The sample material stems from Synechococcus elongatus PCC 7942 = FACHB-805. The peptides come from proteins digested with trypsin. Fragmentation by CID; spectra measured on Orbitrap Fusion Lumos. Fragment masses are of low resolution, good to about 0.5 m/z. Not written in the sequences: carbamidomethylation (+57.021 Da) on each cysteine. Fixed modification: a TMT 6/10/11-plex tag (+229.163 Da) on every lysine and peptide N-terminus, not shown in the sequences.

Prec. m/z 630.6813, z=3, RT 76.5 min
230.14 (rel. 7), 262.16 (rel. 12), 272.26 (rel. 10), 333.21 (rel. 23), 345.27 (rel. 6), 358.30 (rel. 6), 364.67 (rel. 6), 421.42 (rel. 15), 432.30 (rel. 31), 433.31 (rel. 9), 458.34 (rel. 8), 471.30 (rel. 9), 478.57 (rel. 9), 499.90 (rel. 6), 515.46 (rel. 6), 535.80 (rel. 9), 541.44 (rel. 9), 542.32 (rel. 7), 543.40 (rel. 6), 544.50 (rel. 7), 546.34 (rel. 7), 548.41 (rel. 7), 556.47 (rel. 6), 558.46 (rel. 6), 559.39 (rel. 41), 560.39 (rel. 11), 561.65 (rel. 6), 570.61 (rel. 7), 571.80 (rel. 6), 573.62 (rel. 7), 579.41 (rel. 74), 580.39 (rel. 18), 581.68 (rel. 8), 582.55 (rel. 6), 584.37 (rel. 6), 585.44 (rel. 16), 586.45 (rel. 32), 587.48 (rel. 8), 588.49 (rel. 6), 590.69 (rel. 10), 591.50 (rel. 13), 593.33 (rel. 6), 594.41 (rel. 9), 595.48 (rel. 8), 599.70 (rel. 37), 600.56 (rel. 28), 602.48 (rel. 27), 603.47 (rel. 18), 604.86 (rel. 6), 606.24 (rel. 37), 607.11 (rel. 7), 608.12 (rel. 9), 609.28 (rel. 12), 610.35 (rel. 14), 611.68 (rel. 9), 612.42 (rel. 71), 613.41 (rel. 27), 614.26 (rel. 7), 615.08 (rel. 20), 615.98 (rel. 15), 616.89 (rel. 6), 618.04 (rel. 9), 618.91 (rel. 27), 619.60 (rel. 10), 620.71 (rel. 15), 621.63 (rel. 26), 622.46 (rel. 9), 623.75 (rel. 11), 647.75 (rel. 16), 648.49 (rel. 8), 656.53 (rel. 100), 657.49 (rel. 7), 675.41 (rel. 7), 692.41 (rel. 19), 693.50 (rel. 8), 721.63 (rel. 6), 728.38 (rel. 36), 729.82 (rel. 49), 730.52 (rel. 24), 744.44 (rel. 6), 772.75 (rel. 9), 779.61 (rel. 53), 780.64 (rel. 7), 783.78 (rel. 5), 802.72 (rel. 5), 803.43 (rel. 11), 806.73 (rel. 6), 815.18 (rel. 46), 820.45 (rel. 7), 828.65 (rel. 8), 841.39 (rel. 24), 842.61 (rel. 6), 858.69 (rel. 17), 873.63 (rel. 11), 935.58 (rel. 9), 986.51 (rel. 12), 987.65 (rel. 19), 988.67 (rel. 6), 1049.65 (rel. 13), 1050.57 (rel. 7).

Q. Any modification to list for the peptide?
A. Negative.

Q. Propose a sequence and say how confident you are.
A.
1. QLQEINDQLFVASR, probability 99%

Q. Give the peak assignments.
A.
262.16 → y2
333.21 → y3
432.30 → y4
579.41 → y5
692.41 → y6
820.45 → y7
935.58 → y8
1049.65 → y9
358.30 → b1
471.30 → b2
728.38 → b4
841.39 → b5
535.80 → b7 2+
599.70 → b8 2+
656.53 → b9 2+
729.82 → b10 2+
779.61 → b11 2+
815.18 → b12 2+
858.69 → b13 2+
675.41 → y6-NH3
433.31 → y4 iso1
580.39 → y5 iso1
693.50 → y6 iso1
1050.57 → y9 iso1

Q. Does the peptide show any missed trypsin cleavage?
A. Zero.